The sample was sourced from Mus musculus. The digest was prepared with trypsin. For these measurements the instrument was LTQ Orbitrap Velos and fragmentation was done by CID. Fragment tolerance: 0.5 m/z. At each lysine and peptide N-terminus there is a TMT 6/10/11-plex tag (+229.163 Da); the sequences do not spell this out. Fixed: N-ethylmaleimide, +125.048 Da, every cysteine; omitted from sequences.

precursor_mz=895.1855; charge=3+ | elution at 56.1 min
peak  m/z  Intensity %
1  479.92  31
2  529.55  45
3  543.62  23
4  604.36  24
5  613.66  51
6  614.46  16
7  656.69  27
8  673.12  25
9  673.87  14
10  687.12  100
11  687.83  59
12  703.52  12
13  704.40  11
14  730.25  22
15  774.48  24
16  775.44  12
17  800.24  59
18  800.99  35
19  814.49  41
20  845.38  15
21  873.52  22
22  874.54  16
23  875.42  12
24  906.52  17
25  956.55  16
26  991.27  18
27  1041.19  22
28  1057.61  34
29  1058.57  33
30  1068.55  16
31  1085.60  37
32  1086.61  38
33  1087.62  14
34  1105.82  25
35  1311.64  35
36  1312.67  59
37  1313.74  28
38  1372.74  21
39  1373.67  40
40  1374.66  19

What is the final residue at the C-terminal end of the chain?
K = lysine.

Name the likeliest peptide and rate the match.
NKQEVPAFPEPDVAVEVK, probability 99%

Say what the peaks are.
ion	m/z
b4(2+)	479.92
b5(2+)	529.55
y3	604.36
b7(2+)	613.66
y10(2+)	656.69
b8(2+)	687.12
y4	703.52
y11(2+)	730.25
y5	774.48
y5 13C	775.44
b10(2+)	800.24
y6	873.52
y6 13C	874.54
b14(2+)	991.27
b5	1057.61
y8-17	1068.55
y8	1085.60
y10	1311.64
b8	1372.74

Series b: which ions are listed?
b4, b5, b7, b8, b10 and b14.